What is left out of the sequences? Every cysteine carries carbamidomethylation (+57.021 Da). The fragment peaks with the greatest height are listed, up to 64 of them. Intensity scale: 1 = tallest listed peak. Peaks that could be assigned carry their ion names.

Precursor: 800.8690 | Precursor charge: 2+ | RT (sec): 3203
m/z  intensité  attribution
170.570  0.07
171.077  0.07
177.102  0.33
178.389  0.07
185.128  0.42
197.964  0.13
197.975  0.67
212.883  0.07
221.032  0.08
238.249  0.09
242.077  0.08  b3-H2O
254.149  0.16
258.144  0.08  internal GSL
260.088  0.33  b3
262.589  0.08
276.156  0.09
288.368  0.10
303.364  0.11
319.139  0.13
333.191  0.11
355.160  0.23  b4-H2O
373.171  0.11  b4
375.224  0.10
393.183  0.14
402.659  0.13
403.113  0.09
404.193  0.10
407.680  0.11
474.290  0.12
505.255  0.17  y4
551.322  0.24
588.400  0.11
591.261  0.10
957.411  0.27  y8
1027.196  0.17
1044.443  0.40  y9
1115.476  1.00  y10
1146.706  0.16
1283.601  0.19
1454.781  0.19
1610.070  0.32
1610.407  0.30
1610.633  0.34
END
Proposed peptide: DGSLIASSSYDGLCR
Probability correct: 90%
Modified residues: only the fixed ones
Mass error: +2.2 ppm
Backbone bonds with an ion: 6 of 14

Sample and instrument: organism=Schistosoma mansoni. Proteins were digested with trypsin. The mass spectrometer was Q Exactive HF.